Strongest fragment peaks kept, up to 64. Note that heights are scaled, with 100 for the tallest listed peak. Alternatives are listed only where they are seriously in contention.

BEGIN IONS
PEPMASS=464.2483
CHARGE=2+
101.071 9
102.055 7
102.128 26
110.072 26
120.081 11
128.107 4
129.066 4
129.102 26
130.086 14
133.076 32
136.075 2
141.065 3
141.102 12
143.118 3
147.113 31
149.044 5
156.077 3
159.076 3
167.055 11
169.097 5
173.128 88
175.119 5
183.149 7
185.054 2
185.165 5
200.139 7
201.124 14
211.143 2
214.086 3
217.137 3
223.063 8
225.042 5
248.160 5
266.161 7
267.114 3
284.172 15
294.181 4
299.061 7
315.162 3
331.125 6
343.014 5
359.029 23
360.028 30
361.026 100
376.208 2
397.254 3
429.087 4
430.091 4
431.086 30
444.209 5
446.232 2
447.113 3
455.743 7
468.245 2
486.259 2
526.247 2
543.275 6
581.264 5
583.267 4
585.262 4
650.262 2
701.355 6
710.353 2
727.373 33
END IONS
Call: TVTNDIHK, 90%
Modified residues: none
Calculated monoisotopic mass: 926.4821 Da
Precursor mass error: -0.1 ppm
Intensity explained: 37%
Cleavages seen: 4 of 7
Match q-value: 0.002
Protein: Dystroglycan 1 (dag1, Q8JHU7)
Protein positions: 592-599
Taxon: Danio rerio
Order not fixed by the main ion series: T1-V2, T3-D5
Peak labels:
110.072: immonium H
129.102: y1-H2O
130.086: y1-NH3
147.113: y1
173.128: a2
201.124: b2
266.161: y2-H2O
284.172: y2
331.125: int(TND)
397.254: y3
444.209: int(TNDI)
710.353: y6-NH3
727.373: y6

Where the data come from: The sample was obtained from Danio rerio. Experimental condition: material: larval heads. Enzyme used for proteolysis: trypsin. Acquisition instrument: Q Exactive. Multiply charged fragments may be listed at their singly charged m/z, since the data were charge-deconvoluted.